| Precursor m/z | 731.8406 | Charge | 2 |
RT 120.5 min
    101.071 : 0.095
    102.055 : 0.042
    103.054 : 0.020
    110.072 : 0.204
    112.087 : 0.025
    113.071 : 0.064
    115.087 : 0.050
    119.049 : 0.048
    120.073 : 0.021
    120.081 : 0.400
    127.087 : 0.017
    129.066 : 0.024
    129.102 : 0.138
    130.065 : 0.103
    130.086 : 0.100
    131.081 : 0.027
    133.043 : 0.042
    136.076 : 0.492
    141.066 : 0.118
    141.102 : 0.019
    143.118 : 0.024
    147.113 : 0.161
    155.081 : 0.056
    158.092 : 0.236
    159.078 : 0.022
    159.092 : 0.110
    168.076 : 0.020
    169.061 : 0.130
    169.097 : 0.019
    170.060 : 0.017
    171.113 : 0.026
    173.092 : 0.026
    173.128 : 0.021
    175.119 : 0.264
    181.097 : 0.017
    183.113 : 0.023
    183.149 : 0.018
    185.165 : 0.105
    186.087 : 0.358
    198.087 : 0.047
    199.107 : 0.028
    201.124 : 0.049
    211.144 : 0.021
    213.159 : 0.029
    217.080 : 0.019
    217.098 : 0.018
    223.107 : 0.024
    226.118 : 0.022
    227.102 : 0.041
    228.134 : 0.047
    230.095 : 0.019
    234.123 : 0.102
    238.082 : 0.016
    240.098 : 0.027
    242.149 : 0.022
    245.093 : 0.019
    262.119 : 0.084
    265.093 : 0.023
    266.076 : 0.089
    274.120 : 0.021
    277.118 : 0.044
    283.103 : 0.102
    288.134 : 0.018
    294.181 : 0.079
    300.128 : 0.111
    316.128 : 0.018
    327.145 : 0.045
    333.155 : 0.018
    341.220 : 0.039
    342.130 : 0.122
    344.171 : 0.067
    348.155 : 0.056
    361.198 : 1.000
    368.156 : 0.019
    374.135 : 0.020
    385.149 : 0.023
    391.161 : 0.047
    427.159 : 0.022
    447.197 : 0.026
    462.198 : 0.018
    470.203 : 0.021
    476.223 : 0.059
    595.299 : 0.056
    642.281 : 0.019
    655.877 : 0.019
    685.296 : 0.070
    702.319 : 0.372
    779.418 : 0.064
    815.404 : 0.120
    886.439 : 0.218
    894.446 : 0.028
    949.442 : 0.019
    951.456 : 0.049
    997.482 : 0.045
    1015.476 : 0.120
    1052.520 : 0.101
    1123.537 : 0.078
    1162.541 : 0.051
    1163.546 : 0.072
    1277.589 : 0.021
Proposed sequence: NANFEALPEDWR with an M+1 precursor 90%
PTMs: none; Molecular formula: C65H92N18O21; Monoisotopic mass: 1460.6684 Da; Intensity explained: 57%; Backbone bonds with an ion: 9 of 11; Taxon: Homo sapiens; Residues the ladder does not order: N1-A2, P8-E9
What each peak is: {"102.055": "imm(E)", "112.087": "imm(R-NH3)", "120.081": "imm(F)", "158.092": "a2", "159.092": "imm(W)", "168.076": "b2-H2O", "169.061": "b2-NH3", "175.119": "y1", "183.149": "internal-LP-CO", "186.087": "b2", "199.107": "internal-PE-CO", "211.144": "internal-LP", "227.102": "internal-PE", "234.123": "internal-NF-CO", "262.119": "internal-NF", "277.118": "internal-FE", "283.103": "b3-NH3", "300.128": "b3", "333.155": "internal-ANF", "342.130": "internal-PED", "344.171": "y2-NH3", "348.155": "internal-FEA", "361.198": "y2", "391.161": "internal-NFE", "447.197": "b4", "462.198": "internal-ANFE", "476.223": "y3", "685.296": "y5-NH3", "702.319": "y5", "815.404": "y6", "886.439": "y7", "1015.476": "y8", "1162.541": "y9", "1163.546": "y9 iso1"}

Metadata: Origin (species): Homo sapiens. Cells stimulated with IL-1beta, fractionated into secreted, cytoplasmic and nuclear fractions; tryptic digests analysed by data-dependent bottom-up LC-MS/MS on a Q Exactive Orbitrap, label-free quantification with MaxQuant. Cleaved with trypsin. Dissociation method: HCD.